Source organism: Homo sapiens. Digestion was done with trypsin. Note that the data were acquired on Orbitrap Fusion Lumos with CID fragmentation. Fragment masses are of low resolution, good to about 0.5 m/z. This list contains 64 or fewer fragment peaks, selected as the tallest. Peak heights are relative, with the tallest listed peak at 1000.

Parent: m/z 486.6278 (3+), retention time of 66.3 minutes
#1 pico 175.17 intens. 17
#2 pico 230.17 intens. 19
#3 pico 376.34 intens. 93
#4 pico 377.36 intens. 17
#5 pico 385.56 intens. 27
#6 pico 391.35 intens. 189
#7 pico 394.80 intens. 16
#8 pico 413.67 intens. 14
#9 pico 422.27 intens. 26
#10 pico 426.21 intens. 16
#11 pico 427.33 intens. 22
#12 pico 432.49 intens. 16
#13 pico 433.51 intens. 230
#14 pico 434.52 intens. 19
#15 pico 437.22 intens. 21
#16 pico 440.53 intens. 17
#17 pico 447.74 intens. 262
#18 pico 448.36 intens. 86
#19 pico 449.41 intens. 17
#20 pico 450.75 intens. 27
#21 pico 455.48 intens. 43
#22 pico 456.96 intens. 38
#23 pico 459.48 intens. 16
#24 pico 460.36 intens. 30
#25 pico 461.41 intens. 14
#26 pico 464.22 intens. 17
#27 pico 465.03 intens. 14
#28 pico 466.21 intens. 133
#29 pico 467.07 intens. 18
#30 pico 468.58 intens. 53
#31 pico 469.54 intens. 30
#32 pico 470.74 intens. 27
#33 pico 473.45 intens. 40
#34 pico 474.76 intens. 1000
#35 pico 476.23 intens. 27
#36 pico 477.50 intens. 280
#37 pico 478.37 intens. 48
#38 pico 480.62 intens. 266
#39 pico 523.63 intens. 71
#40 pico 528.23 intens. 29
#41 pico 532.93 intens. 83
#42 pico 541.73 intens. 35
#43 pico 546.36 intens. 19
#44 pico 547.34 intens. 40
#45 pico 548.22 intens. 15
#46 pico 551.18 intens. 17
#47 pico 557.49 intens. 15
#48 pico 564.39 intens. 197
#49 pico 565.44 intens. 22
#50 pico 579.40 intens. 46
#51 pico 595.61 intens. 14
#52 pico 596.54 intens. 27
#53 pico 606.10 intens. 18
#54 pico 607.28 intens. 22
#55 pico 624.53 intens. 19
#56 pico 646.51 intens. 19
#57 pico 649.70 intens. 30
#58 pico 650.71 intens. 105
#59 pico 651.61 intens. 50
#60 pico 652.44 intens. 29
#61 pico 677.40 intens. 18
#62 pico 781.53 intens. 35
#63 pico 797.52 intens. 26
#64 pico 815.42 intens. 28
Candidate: (tmt)-HVLSDLSTK(tmt) 99%
Modifications: a TMT 6/10/11-plex tag on the N-terminus and a TMT 6/10/11-plex tag on K9; Chemical formula: C59[13C]8H114N14[15N]2O19; Calculated monoisotopic mass: 1456.8655 Da; Matched intensity: 42%; Bond coverage: 6 of 8; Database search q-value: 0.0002; Protein: Ufm1-specific protease 2 (UFSP2, Q9NUQ7); Position in protein: 37-45; Taxon: Homo sapiens; Observed mass: 1456.862 Da
Assignments: {"y1": 376.34, "y2": 477.50, "y3": 564.39, "b2": 466.21, "b3": 579.40, "b5": 781.53, "b5^2": 391.35, "b6^2": 447.74, "y2-17": 460.36, "y3-17": 547.34, "b8-18^2": 532.93, "p-18^3": 480.62, "y1 13C": 377.36, "b2 13C": 467.07, "y2 13C": 478.37, "y3-17 13C": 548.22, "y3 13C": 565.44}